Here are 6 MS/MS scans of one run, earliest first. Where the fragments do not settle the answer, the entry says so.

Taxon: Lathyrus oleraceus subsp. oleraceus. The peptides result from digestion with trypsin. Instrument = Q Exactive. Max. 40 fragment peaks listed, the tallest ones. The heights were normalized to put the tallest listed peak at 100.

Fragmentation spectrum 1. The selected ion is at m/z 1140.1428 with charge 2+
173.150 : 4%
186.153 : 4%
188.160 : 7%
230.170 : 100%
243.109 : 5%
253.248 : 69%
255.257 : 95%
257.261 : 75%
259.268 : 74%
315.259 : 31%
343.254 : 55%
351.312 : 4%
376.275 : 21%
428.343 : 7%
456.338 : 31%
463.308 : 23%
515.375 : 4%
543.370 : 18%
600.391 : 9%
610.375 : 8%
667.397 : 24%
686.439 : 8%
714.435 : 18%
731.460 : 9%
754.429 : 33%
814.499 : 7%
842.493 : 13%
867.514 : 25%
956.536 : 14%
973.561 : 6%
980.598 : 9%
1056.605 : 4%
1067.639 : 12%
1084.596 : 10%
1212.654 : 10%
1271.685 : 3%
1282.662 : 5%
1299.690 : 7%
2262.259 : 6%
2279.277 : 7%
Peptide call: [+229.1629]-LLSGNQNQQSILSGFSK[+229.1629]
ID confidence: 99%
Close rivals: none in contention
Identified fragments: 230.170 tag ion, 243.109 internal NQ, 315.259 a1, 343.254 b1, 376.275 y1, 428.343 a2, 456.338 b2, 463.308 y2, 515.375 a3, 543.370 b3, 600.391 b4, 610.375 y3, 667.397 y4, 686.439 a5, 714.435 b5, 754.429 y5, 814.499 a6, 842.493 b6, 867.514 y6, 956.536 b7, 980.598 y7, 1056.605 a8, 1067.639 y8, 1084.596 b8, 1212.654 b9, 1271.685 a10, 1282.662 b10-NH3, 1299.690 b10, 2279.277 parent

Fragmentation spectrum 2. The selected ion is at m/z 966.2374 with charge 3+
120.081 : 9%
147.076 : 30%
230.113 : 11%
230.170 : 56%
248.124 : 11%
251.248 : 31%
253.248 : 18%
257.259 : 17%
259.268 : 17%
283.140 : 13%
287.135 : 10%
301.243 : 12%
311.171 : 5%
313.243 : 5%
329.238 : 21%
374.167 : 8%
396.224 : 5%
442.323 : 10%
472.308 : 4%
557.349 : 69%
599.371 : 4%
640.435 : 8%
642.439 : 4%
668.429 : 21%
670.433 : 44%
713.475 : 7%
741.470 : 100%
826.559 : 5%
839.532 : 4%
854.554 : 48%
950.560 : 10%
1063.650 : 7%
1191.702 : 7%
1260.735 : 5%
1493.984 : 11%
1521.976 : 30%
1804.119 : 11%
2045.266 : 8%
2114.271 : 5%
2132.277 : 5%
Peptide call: [+229.1629]-VLDLAIPVNK[+229.1629]PGQLQSFLLSGTQ
ID confidence: 99%
Close rivals: none in contention
Identified fragments: 120.081 imm. F, 147.076 y1, 230.113 y2-H2O, 230.170 tag ion, 248.124 y2, 283.140 internal PGQ, 287.135 y3-H2O, 301.243 a1, 311.171 internal PVN, 329.238 b1, 374.167 y4-H2O, 396.224 internal PGQL, 442.323 b2, 472.308 internal NK[+229.1629], 557.349 b3, 642.439 a4, 668.429 internal PVNK[+229.1629], 670.433 b4, 713.475 a5, 741.470 b5, 826.559 a6, 854.554 b6, 1493.984 a10, 1521.976 b10, 1804.119 b13, 2045.266 b15, 2114.271 b16-H2O, 2132.277 b16

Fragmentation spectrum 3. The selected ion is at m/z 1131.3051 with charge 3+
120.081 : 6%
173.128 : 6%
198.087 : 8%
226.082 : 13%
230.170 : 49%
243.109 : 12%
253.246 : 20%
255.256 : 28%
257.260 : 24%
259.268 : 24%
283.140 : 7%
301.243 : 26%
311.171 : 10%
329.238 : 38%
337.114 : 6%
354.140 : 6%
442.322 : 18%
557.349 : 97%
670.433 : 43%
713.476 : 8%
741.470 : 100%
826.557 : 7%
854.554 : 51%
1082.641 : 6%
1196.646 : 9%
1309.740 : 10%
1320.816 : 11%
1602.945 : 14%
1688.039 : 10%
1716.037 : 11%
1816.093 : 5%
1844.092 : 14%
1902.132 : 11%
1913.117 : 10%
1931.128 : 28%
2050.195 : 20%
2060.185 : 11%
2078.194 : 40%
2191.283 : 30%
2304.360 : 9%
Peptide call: [+229.1629]-VLDLAIPVNRPGQIQSFLLSGNQNQQSIL
ID confidence: 50%
Close rivals: [+229.1629]-VLDLAIPVNRPGQLQSFLLSGNQNQQSIL (50%)
Leucine and isoleucine cannot be told apart here.
Identified fragments (best match): 120.081 imm. F, 230.170 tag ion, 243.109 internal NQ, 283.140 internal PGQ, 301.243 a1, 311.171 internal PVN, 329.238 b1, 442.322 b2, 557.349 b3, 670.433 b4, 713.476 a5, 741.470 b5, 826.557 a6, 854.554 b6, 1320.816 b10, 1602.945 b13, 1688.039 a14, 1716.037 b14, 1816.093 a15, 1844.092 b15, 1913.117 b16-H2O, 1931.128 b16, 2050.195 a17, 2060.185 b17-H2O, 2078.194 b17, 2191.283 b18, 2304.360 b19

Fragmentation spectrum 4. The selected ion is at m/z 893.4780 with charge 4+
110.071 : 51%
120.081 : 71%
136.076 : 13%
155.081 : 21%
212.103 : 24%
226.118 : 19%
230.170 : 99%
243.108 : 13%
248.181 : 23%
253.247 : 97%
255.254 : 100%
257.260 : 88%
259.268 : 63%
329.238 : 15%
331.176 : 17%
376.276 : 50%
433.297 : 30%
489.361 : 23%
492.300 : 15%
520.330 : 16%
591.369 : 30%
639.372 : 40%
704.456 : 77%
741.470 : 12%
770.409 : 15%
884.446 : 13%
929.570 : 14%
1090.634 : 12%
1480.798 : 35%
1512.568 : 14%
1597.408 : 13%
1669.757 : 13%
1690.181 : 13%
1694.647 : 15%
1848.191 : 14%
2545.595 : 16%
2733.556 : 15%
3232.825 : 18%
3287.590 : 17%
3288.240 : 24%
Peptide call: [+229.1629]-VYFMNQTVGNAC[+45.9877]GTIGLLHALGNITSEIK[+229.1629] isolated at M+2
ID confidence: 85%
Close rivals: none of these (15%)
Identified fragments: 110.071 imm. H, 120.081 imm. F, 136.076 imm. Y, 230.170 tag ion, 243.108 internal GNA, 329.238 b1, 376.276 y1, 489.361 y2, 492.300 b2, 639.372 b3, 770.409 b4, 884.446 b5, 1090.634 y8

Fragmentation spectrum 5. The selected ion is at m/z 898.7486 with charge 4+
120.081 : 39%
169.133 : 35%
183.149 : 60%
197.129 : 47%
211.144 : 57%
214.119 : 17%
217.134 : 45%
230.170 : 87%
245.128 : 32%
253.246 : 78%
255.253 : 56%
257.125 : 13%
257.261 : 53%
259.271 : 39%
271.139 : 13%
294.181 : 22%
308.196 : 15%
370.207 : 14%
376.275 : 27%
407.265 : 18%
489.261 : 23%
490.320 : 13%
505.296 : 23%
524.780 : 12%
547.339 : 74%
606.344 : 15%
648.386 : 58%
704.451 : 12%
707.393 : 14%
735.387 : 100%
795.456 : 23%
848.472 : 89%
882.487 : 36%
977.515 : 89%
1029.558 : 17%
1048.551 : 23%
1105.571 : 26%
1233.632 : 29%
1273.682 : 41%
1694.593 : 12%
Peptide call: [+229.1629]-FQTEIEAGQVGVNVPIPVPLPFFSFTGNK[+229.1629] isolated at M+1
ID confidence: 90%
Close rivals: [+229.1629]-FQTEIEAGQVGVN[+0.9840]VPIPVPLPFFSFTGNK[+229.1629] (5%)
The 1 Da shift has two readings: isotope or deamidation.
Identified fragments (best match): 120.081 imm. F, 169.133 internal VP-CO, 183.149 internal PI-CO, 197.129 internal VP, 211.144 internal PI, 214.119 internal VN, 217.134 internal PF-CO, 230.170 tag ion, 245.128 internal PF, 257.125 internal AGQ, 271.139 internal GVN, 294.181 internal PVP, 308.196 internal PIP, 370.207 internal VGVN, 376.275 y1, 407.265 internal VPIP, 490.320 y2, 505.296 b2, 547.339 y3, 606.344 b3, 648.386 y4, 707.393 a4, 735.387 b4, 795.456 y5, 848.472 b5, 882.487 y6, 977.515 b6, 1029.558 y7, 1048.551 b7, 1105.571 b8, 1233.632 b9, 1273.682 y9

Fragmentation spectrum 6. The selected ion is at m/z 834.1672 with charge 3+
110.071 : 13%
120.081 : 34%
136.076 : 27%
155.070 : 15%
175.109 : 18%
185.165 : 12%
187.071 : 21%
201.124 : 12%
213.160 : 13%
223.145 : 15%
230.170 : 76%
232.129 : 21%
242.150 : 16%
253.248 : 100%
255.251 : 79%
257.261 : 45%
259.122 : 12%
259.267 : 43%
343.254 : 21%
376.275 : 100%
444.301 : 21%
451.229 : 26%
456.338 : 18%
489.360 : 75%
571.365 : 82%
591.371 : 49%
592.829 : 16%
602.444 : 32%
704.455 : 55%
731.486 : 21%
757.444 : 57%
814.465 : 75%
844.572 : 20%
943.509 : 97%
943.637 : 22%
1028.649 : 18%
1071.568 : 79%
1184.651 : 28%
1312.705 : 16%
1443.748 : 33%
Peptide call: [+229.1629]-IIDWGEQLQMIVLELIK[+229.1629] isolated at M+1
ID confidence: 99%
Close rivals: none in contention
Identified fragments: 185.165 internal IV-CO, 187.071 internal GE, 213.160 internal IV, 230.170 tag ion, 242.150 internal QL, 343.254 b1, 376.275 y1, 456.338 b2, 489.360 y2, 571.365 b3, 602.444 y3, 731.486 y4, 757.444 b4, 814.465 b5, 844.572 y5, 943.509 b6, 943.637 y6, 1071.568 b7, 1184.651 b8, 1312.705 b9, 1443.748 b10